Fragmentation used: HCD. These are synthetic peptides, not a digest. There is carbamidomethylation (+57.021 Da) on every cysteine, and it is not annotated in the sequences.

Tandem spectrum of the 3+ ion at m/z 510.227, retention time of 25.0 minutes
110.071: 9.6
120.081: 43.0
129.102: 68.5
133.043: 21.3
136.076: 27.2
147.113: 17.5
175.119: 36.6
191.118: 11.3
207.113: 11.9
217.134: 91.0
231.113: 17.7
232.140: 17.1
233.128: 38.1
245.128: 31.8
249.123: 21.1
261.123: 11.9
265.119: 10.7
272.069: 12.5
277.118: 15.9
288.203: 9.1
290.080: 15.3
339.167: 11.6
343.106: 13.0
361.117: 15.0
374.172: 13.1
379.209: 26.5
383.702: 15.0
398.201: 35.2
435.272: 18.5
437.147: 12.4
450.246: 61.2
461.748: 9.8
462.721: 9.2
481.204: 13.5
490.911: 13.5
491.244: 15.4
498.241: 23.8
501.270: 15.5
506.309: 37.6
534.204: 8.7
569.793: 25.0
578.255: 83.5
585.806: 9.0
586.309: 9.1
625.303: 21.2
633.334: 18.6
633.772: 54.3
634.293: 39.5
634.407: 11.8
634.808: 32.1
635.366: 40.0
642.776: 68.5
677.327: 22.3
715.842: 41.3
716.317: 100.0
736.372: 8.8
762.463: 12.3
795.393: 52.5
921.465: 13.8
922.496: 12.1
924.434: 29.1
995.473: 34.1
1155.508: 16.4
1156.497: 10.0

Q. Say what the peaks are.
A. [(175.119, "y1"), (232.140, "y2"), (379.209, "y3"), (450.246, "y4"), (635.366, "y6"), (795.393, "y7"), (398.201, "y7++"), (924.434, "y8"), (462.721, "y8++"), (995.473, "y9"), (498.241, "y9++"), (1155.508, "y10"), (578.255, "y10++"), (642.776, "y11++"), (716.317, "y12++"), (245.128, "b2"), (374.172, "b3"), (534.204, "b4"), (633.772, "y11-H2O++"), (217.134, "a2"), (249.123, "internal FE-CO"), (272.069, "internal EC-H2O"), (277.118, "internal FE"), (290.080, "internal EC"), (343.106, "internal ECA-H2O"), (361.117, "internal ECA"), (437.147, "internal FEC"), (120.081, "imm. F"), (133.043, "imm. C(cam)")]

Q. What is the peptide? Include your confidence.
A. PFECAECGKAFGR (very high, 99%)

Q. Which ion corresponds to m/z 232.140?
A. Assignment for m/z 232.140: y2, i.e. the last 2 residues (GR), charge 1+.